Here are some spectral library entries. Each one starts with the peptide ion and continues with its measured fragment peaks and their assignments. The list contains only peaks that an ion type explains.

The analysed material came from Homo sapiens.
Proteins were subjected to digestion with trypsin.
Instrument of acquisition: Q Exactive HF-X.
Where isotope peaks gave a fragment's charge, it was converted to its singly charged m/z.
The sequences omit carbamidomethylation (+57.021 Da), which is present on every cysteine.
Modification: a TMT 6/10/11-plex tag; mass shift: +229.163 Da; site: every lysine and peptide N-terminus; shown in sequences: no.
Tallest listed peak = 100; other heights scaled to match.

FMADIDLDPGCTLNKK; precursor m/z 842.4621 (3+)
120.081 2 immonium F
133.043 2 immonium C(cam)
155.082 2 internal PG
201.123 2 internal DI-CO
229.118 3 internal DI
230.170 36 intact tag
315.112 2 internal PGC
318.112 2 internal MAD
344.145 2 internal DID
349.243 5 a1
376.276 9 y1
377.239 12 b1
480.285 3 a2
480.833 1 y4++
508.279 8 b2
579.317 5 b3
639.886 2 y7++
679.404 1 y8-H2O++
694.344 27 b4
733.534 2 y2
807.428 5 b5
847.577 7 y3
922.455 21 b6
960.661 3 y4
1000.544 3 y14-H2O++
1035.541 3 b7
1061.709 5 y5
1150.566 35 b8
1221.744 4 y6
1278.763 2 y7
1358.790 4 y8-NH3
1375.814 100 y8
1490.843 3 y9
1603.927 3 y10
1718.954 1 y11
1832.037 2 y12
Confidence: 0.99

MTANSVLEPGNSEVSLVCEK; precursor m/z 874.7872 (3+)
155.081 12 internal PG
201.123 6 internal SL
230.170 48 intact tag
269.125 32 internal PGN
356.157 17 internal PGNS
376.275 41 y1
462.258 9 b2
485.199 18 internal PGNSE
505.319 23 y2
533.295 11 b3
647.339 21 b4
665.349 89 y3
706.375 9 a5
716.360 29 b5-H2O
734.370 54 b5
764.417 52 y4
815.428 17 b6-H2O
833.439 69 b6
877.503 17 y5
946.522 59 b7
964.533 54 y6
1047.570 11 a8
1063.602 18 y7
1075.565 100 b8
1192.644 7 y8
1547.792 15 y12
Confidence: 0.99

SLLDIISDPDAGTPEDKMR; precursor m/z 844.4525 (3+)
102.055 5 immonium E
175.119 23 y1
185.092 5 internal DP-CO
213.087 16 internal DP
229.118 5 internal LD
230.170 49 intact tag
284.124 6 internal PDA
317.202 11 b1
430.287 15 b2
543.370 11 b3
658.398 70 b4
663.417 37 y3
771.482 28 b5
884.564 14 b6
1004.540 39 y6
1086.624 41 b8
1162.611 11 y8
1233.646 76 y9
1427.720 10 y11-H2O
1445.726 100 y11
2531.339 49 precursor
Confidence: 0.99